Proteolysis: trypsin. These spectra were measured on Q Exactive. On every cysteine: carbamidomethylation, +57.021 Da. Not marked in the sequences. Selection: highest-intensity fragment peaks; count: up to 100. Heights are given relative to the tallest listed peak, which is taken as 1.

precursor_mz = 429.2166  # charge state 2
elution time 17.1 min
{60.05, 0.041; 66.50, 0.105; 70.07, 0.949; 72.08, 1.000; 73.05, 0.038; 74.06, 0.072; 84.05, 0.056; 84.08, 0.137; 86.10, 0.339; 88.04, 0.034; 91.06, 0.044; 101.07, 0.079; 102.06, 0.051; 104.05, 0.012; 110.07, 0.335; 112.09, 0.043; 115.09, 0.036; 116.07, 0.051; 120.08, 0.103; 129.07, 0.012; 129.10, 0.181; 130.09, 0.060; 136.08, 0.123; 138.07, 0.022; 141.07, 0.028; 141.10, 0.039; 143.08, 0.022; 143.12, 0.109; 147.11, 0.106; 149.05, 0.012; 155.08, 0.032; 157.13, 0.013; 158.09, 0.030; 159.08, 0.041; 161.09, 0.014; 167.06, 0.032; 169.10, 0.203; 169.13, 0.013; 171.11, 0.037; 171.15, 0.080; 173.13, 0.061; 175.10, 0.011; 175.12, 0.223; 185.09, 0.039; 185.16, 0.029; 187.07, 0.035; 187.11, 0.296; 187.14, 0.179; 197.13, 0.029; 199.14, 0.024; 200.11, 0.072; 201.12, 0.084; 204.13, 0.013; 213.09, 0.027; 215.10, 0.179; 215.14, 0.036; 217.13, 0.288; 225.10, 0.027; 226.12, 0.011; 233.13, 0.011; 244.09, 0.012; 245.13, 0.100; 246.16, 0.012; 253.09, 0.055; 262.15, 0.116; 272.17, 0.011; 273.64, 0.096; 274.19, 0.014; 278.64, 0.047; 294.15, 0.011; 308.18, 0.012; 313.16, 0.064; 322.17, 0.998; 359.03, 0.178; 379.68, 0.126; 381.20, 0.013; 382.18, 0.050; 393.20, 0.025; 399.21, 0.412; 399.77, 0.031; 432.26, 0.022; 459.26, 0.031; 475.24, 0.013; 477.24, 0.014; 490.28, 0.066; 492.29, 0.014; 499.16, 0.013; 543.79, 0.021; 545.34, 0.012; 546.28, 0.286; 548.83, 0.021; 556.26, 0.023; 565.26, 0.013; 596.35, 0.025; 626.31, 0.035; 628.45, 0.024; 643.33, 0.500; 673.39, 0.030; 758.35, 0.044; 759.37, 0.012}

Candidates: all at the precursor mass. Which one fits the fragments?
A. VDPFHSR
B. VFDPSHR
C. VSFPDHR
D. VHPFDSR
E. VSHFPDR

Final answer: A, VDPFHSR. Matched b and y ions: 10 for A, 4 for B, 4 for C, 4 for D and 4 for E.

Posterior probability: 99%
Fragment annotation: y1 175.12, y2 262.15, y3 399.21, y4 546.28, y4++ 273.64, y5 643.33, y5++ 322.17, y6 758.35, y6++ 379.68, b2 215.10, y1-NH3 158.09, y3-H2O 381.20, y3-NH3 382.18, y5-H2O++ 313.16, b3-H2O 294.15, a2 187.11, int(DP-CO) 185.09, int(DP) 213.09, int(PF-CO) 217.13, int(HS) 225.10, int(PF) 245.13, S immonium 60.05, P immonium 70.07, V immonium 72.08, D immonium 88.04, H immonium 110.07, R-NH3 immonium 112.09, F immonium 120.08